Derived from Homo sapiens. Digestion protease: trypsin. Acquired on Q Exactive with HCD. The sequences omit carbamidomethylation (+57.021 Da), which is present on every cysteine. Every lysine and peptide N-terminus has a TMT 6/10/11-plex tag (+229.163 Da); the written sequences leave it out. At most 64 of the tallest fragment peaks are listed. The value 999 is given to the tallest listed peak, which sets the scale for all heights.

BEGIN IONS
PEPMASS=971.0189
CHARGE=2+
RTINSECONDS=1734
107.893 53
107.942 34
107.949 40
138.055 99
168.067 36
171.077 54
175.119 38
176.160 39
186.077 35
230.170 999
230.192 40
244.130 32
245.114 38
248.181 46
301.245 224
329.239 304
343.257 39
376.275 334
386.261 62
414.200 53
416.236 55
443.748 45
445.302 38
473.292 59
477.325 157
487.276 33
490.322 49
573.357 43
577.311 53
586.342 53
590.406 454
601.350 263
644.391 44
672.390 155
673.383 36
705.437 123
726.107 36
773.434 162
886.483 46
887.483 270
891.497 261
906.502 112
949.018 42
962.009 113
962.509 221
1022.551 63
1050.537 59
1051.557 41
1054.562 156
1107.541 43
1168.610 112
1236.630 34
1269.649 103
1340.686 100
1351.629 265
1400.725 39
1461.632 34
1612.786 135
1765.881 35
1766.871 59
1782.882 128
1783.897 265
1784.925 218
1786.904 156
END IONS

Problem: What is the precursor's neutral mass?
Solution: 1940.023 Da [(m/z − 1.00728) × 2].

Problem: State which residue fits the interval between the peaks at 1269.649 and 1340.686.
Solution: Difference 71.037, in line with alanine (A) (residue mass 71.037).

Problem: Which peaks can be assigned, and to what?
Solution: y(1) +K 376.275, y(2) +T 477.325, y(3) +L 590.406, y(4) +D 705.437, y(6) +GE 891.497, y(7) +Y 1054.562, y(8) +N 1168.610, y(9) +T 1269.649, y(10) +A 1340.686, y(13) +GSQ 1612.786, b(1) +V 329.239, b(2) +G 386.261, b(3) +S 473.292, b(4) +Q 601.350, b(5) +A 672.390, b(6) +T 773.434, b(7) +N 887.483, b(8) +Y 1050.537, b(11) +GED 1351.629, a(1) 301.245, a(3) 445.302, a(4) 573.357, a(5) 644.391, a(8) 1022.551, precursor-H2O++ 962.009, precursor-NH3++ 962.509, tag ion 230.170

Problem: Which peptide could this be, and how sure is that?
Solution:
1. VGSQATNYGEDLTK: firm, 99%

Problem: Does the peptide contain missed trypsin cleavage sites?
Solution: None.